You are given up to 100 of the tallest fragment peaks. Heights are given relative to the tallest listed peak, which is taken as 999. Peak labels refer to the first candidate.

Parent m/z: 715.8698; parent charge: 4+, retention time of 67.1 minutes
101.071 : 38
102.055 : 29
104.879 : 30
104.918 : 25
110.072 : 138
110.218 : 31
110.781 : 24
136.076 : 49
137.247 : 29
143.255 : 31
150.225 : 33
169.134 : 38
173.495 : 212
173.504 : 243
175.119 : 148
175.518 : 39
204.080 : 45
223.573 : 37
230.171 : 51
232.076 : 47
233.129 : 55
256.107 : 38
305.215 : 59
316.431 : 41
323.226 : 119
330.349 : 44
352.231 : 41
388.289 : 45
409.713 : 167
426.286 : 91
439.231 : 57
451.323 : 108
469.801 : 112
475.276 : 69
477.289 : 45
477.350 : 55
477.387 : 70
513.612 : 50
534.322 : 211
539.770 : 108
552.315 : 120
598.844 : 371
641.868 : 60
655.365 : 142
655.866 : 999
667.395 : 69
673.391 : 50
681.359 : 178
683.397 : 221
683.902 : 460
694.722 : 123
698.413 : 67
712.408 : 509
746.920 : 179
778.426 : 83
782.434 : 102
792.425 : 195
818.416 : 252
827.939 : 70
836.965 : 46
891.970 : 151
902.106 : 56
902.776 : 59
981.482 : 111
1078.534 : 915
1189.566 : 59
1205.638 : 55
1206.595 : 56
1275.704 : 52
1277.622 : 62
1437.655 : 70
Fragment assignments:
175.119  y1
439.231  y3
552.315  y4
681.359  y5
818.416  y6
409.713  y6 2+
981.482  y7
1078.534  y8
539.770  y8 2+
1206.595  y9
1277.622  y10
1437.655  y11
426.286  b3 2+
469.801  b4 2+
534.322  b5 2+
598.844  b6 2+
655.866  b7 2+
712.408  b8 2+
792.425  b9 2+
827.939  b10 2+
891.970  b11 2+
1189.566  y9-NH3
204.080  internal C(+57.02)A-CO
232.076  internal C(+57.02)A
101.071  immonium Q
102.055  immonium E
110.072  immonium H
136.076  immonium Y
305.215  cleaved tag
Likeliest peptide: (+304.21)-K(+304.21)GGSEENLC(+57.02)AQPYHEIYTR (confidence 99%)
Calculated monoisotopic mass: 2859.4471 Da
Intensity explained: 61%
Bonds covered: 15 of 18
Source protein: Lymphocyte antigen 75 (Ly75, Q60767)
Protein positions: 142-160
Taxon: Mus musculus
Residues the ladder does not order: K1-G3, Y17-T18

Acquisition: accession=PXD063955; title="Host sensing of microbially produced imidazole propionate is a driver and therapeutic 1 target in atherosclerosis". The analysed material came from Mus musculus. The study tests whether the microbial metabolite imidazole propionate (ImP) drives atherosclerosis through the imidazoline-1 receptor in myeloid cells. Mouse bone marrow-derived macrophages and embryonic fibroblasts were treated in vitro with or without ImP (10 µM), with or without the receptor antagonist AGN192403, for 3 h, then analysed by proteomics and phosphoproteomics. Digestion: trypsin. Note that the data were acquired on Orbitrap Fusion with HCD fragmentation.